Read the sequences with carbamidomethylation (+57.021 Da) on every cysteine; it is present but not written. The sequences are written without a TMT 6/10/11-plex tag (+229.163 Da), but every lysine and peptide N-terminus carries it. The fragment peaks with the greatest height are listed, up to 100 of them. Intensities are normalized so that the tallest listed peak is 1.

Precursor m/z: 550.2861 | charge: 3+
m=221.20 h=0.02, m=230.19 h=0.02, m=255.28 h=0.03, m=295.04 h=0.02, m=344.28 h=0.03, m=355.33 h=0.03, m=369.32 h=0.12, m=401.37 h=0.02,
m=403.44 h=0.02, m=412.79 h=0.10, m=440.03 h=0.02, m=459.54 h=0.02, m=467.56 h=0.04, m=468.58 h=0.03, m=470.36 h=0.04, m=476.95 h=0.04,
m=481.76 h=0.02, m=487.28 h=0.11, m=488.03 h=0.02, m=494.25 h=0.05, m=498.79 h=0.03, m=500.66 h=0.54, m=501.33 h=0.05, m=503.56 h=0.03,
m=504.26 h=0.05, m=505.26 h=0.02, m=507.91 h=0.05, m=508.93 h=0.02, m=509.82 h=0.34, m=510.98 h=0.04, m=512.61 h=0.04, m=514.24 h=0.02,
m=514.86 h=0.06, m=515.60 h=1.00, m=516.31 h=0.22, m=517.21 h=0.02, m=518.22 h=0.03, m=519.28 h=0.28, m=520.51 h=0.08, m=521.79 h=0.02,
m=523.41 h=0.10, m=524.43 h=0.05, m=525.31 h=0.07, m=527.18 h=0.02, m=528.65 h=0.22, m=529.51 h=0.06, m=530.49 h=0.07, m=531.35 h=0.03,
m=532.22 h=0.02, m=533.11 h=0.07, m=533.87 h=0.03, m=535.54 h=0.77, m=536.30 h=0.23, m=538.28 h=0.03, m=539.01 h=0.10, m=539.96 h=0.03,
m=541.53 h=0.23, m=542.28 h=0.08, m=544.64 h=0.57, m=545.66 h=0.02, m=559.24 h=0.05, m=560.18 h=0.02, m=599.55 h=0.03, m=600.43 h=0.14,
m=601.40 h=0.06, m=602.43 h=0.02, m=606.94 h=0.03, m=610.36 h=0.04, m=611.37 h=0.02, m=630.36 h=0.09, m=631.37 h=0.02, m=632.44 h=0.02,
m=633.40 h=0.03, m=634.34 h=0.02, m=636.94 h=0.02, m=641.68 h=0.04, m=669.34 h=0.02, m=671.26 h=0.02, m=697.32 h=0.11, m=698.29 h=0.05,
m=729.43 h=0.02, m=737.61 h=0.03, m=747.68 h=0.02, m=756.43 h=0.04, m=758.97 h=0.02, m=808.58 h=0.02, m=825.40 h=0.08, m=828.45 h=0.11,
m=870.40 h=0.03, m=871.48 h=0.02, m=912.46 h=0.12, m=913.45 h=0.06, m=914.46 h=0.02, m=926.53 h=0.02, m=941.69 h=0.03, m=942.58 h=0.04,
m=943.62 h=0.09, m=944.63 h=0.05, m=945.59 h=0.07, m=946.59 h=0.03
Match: SAVLHSQSSSSSSR
Certainty: 99%
Other possibilities: -
Molecular formula: C63[13C]4H114N21[15N]O26; Monoisotopic mass: 1647.8379 Da; Precursor error: -0.9 ppm; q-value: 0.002; From protein: Chromodomain-helicase-DNA-binding protein 1-like (CHD1L, Q86WJ1); Residues: 880-893
Fragment matches:
- 369.32: b5++
- 412.79: b6++
- 487.28: b3
- 516.31: y10-H2O++
- 523.41: y5
- 525.31: y10++
- 544.64: precursor-H2O+++
- 600.43: b4
- 601.40: b4 M+1
- 610.36: y6
- 611.37: y6 M+1
- 697.32: y7
- 698.29: y7 M+1
- 825.40: y8
- 912.46: y9
- 913.45: y9 M+1

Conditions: The biological material was derived from Homo sapiens. Sample details: material: GFP-trap pulldown from cultured cells; treatment: GFP-trap pull-down; method: TMT 10plex, high-pH fractionated, SPS-MS3, Proteome Discoverer result file. Enzyme: trypsin. The fragments were produced by CID. Fragment masses are of low resolution, good to about 0.5 m/z.